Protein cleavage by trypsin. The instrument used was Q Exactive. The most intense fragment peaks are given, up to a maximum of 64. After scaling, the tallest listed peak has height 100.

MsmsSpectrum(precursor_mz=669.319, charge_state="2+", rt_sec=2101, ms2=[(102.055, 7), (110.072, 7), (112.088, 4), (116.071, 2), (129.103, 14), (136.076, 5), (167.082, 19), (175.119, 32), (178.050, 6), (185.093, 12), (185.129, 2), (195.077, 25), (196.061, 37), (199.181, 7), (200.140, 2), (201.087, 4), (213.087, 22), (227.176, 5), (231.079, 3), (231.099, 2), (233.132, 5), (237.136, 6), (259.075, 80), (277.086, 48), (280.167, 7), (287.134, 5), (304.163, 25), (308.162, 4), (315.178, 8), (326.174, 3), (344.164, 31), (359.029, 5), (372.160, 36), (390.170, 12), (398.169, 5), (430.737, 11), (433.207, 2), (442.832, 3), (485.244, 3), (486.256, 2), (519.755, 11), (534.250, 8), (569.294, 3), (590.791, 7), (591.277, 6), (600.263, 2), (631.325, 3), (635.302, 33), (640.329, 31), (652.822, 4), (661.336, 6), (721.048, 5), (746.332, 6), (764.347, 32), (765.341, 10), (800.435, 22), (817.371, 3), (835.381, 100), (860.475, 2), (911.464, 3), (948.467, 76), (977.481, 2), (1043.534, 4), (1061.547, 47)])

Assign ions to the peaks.
175.12  y1+
304.16  y2+
433.21  y3+
534.25  y4+
635.30  y5+
764.35  y6+
835.38  y7+
948.47  y8+
1061.55  y9+
277.09  b2+
390.17  b3+
287.13  y2-NH3+
746.33  y6-H2O+
817.37  y7-H2O+
1043.53  y9-H2O+
213.09  b2-CH4SO+
259.08  b2-H2O+
326.17  b3-CH4SO+
372.16  b3-H2O+
485.24  b4-H2O+
102.06  a1+
185.13  internal LA
199.18  internal IL-CO
201.09  internal AE
227.18  internal IL
231.10  internal ET
112.09  immonium R-NH3

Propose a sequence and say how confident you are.
#1 EM[Oxidation]ILAETTEER: 0.99

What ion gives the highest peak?
At m/z 835.381: y7+, corresponding to the last 7 residues (AETTEER), charge 1+.

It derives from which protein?
Pyruvate, phosphate dikinase (HMPREF9195_01616, A0AA87NSD1, Treponema medium), residues 566 to 576.

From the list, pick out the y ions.
y1, y2, y3, y4, y5, y6, y7, y8 and y9.